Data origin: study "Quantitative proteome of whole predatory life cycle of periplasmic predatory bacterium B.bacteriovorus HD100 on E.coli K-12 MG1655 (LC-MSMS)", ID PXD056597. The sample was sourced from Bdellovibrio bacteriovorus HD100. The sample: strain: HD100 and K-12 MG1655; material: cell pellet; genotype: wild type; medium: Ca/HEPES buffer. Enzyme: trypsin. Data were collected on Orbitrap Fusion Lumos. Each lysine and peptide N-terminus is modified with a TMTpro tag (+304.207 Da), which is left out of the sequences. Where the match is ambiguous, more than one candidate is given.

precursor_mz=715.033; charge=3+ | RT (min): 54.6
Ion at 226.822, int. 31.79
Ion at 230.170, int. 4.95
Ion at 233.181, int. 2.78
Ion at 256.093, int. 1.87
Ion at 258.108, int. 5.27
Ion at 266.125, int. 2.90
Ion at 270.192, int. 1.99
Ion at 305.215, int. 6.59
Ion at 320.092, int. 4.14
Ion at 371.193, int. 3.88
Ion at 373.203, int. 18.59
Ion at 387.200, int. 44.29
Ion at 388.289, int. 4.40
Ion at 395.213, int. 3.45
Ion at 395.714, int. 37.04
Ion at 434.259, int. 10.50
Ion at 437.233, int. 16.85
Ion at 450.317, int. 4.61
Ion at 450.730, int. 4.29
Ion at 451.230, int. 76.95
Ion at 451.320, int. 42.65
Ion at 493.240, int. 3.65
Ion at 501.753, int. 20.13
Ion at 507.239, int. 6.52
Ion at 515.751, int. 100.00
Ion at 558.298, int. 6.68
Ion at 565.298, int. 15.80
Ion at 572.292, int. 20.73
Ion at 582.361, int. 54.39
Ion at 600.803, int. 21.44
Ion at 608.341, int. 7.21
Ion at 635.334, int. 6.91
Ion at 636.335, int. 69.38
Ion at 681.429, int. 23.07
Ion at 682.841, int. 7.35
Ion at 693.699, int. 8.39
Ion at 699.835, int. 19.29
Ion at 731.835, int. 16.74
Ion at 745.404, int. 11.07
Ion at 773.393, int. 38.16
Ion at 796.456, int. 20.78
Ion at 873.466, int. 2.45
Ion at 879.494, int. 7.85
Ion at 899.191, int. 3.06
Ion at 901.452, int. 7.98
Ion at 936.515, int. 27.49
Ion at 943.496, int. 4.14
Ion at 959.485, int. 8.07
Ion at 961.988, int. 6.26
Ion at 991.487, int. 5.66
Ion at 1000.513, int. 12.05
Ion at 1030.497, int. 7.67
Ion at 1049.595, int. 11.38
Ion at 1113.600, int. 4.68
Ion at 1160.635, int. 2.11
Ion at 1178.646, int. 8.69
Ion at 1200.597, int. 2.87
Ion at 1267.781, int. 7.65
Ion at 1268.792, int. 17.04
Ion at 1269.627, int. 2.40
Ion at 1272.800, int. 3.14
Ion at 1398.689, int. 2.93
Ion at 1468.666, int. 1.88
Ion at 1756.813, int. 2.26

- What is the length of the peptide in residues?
  The peptide is 13 residues long.

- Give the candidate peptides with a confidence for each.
  * EMAHQELGM(ox)DVMK	near certain

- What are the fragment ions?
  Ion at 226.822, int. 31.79 unknown
Ion at 230.170, int. 4.95 unknown
Ion at 233.181, int. 2.78 unknown
Ion at 256.093, int. 1.87 unknown
Ion at 258.108, int. 5.27 int. QE
Ion at 266.125, int. 2.90 int. HQ
Ion at 270.192, int. 1.99 unknown
Ion at 305.215, int. 6.59 cleaved tag
Ion at 320.092, int. 4.14 int. GM(ox)D
Ion at 371.193, int. 3.88 int. QEL
Ion at 373.203, int. 18.59 unknown
Ion at 387.200, int. 44.29 b4++
Ion at 388.289, int. 4.40 unknown
Ion at 395.213, int. 3.45 unknown
Ion at 395.714, int. 37.04 unknown
Ion at 434.259, int. 10.50 b1+
Ion at 437.233, int. 16.85 unknown
Ion at 450.317, int. 4.61 unknown
Ion at 450.730, int. 4.29 unknown
Ion at 451.230, int. 76.95 b5++
Ion at 451.320, int. 42.65 y1+
Ion at 493.240, int. 3.65 unknown
Ion at 501.753, int. 20.13 unknown
Ion at 507.239, int. 6.52 b6-NH3++
Ion at 515.751, int. 100.00 b6++
Ion at 558.298, int. 6.68 unknown
Ion at 565.298, int. 15.80 b2+
Ion at 572.292, int. 20.73 b7++
Ion at 582.361, int. 54.39 y2+
Ion at 600.803, int. 21.44 b8++
Ion at 608.341, int. 7.21 a3+
Ion at 635.334, int. 6.91 unknown
Ion at 636.335, int. 69.38 b3+
Ion at 681.429, int. 23.07 y3+
Ion at 682.841, int. 7.35 unknown
Ion at 693.699, int. 8.39 parent-CH4SO+++
Ion at 699.835, int. 19.29 unknown
Ion at 731.835, int. 16.74 b10++
Ion at 745.404, int. 11.07 a4+
Ion at 773.393, int. 38.16 b4+
Ion at 796.456, int. 20.78 y4+
Ion at 873.466, int. 2.45 unknown
Ion at 879.494, int. 7.85 y5-CH4SO+
Ion at 899.191, int. 3.06 unknown
Ion at 901.452, int. 7.98 b5+
Ion at 936.515, int. 27.49 y6-CH4SO+
Ion at 943.496, int. 4.14 y5+
Ion at 959.485, int. 8.07 unknown
Ion at 961.988, int. 6.26 unknown
Ion at 991.487, int. 5.66 unknown
Ion at 1000.513, int. 12.05 y6+
Ion at 1030.497, int. 7.67 b6+
Ion at 1049.595, int. 11.38 y7-CH4SO+
Ion at 1113.600, int. 4.68 y7+
Ion at 1160.635, int. 2.11 unknown
Ion at 1178.646, int. 8.69 y8-CH4SO+
Ion at 1200.597, int. 2.87 b8+
Ion at 1267.781, int. 7.65 unknown
Ion at 1268.792, int. 17.04 unknown
Ion at 1269.627, int. 2.40 unknown
Ion at 1272.800, int. 3.14 unknown
Ion at 1398.689, int. 2.93 unknown
Ion at 1468.666, int. 1.88 unknown
Ion at 1756.813, int. 2.26 unknown

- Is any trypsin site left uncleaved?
  It has none.

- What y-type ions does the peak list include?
  y1, y2, y3, y4, y5, y6 and y7.

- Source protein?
  Translation initiation factor IF-3 (infC, Q6MMK9), residues 102 to 114.

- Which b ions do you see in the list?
  b1, b2, b3, b4, b5, b6, b7, b8 and b10.